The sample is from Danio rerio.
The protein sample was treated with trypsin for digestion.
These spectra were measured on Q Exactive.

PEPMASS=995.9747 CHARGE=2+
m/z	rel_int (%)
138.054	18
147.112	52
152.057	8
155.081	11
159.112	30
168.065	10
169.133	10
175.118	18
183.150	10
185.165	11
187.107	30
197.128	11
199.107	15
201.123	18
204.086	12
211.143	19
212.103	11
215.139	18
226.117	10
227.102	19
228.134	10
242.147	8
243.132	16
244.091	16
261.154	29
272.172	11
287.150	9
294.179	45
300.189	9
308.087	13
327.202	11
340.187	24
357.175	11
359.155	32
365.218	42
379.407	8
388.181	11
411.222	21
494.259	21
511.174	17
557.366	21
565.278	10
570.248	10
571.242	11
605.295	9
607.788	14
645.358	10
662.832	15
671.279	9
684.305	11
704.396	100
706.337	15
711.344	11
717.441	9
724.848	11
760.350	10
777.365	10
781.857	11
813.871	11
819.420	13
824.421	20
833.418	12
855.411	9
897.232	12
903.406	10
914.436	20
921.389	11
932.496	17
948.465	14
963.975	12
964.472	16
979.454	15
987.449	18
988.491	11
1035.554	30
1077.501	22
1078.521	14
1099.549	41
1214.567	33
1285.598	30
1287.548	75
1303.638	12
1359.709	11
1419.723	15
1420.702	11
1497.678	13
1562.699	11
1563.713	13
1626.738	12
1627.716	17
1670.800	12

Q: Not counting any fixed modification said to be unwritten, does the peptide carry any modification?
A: No, none.

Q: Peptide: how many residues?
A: It contains 17 residues.

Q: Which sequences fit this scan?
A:
- SVLENYAHEEDPIEAFK [0.99]

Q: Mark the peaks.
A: {"147.112": "y1", "159.112": "a2", "183.150": "internal PI-CO", "187.107": "b2", "211.143": "internal PI", "215.139": "internal LE-CO", "243.132": "internal LE", "244.091": "internal EN", "294.179": "y2", "300.189": "b3", "340.187": "internal PIE", "357.175": "internal LEN", "365.218": "y3", "411.222": "b4-H2O", "494.259": "y4", "511.174": "internal HEED", "607.788": "y10^2", "704.396": "y6", "706.337": "b6", "760.350": "b7-NH3", "777.365": "b7", "781.857": "y13^2", "813.871": "b14^2", "819.420": "y7", "914.436": "b8", "948.465": "y8", "987.449": "parent-NH3^2", "1077.501": "y9", "1214.567": "y10", "1285.598": "y11", "1287.548": "b11", "1497.678": "b13", "1562.699": "y13", "1563.713": "y13 iso1", "1626.738": "b14"}